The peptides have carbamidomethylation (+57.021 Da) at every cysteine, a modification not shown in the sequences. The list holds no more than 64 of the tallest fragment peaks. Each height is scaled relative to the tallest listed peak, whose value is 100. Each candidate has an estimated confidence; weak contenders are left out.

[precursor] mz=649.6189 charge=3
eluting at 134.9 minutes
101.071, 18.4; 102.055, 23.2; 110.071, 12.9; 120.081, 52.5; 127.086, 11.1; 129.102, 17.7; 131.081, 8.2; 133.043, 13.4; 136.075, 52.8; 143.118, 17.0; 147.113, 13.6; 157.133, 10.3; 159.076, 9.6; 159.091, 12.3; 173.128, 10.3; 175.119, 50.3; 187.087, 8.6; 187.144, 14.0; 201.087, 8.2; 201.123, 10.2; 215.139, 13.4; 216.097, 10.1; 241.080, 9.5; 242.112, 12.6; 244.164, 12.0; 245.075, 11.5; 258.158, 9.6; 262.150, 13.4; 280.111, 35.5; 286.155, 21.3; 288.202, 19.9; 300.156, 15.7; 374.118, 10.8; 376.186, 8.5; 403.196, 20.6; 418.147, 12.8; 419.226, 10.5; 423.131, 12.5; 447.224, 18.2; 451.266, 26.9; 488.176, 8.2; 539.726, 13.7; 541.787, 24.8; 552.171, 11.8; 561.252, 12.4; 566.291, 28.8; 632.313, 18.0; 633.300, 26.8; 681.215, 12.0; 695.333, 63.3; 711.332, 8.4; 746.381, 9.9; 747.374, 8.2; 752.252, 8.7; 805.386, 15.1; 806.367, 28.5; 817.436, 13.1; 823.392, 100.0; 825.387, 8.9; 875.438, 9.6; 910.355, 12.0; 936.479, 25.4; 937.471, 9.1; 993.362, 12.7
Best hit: CFDEEATGTIQEDYLR [0.99]
Modified residues: only the fixed ones; Chemical formula: C82H123N21O32S; Calculated mass: 1945.8364 Da; Precursor mass error: -0.8 ppm; Observed mass: 1945.835 Da; Stretches of unproven order: C1-D3, T7-T9
Assignments: [(101.071, "imm Q"), (102.055, "imm E"), (120.081, "imm F"), (131.081, "int(TG-CO)"), (133.043, "a1"), (136.075, "imm Y"), (159.076, "int(TG)"), (175.119, "y1"), (187.144, "int(TI-CO)"), (201.087, "int(EA)"), (215.139, "int(TI)"), (245.075, "int(DE)"), (280.111, "a2"), (288.202, "y2"), (374.118, "int(DEE)"), (403.196, "y6-H2O++"), (423.131, "b3"), (451.266, "y3"), (552.171, "b4"), (566.291, "y4"), (681.215, "b5"), (695.333, "y5"), (752.252, "b6"), (805.386, "y6-H2O"), (806.367, "y6-NH3"), (823.392, "y6"), (936.479, "y7"), (993.362, "b9-H2O")]

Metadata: Origin (species): Homo sapiens. The sample: material: colorectal tissue, microdissected cells (FFPE); clinical group: cancer. Fragmentation method: HCD.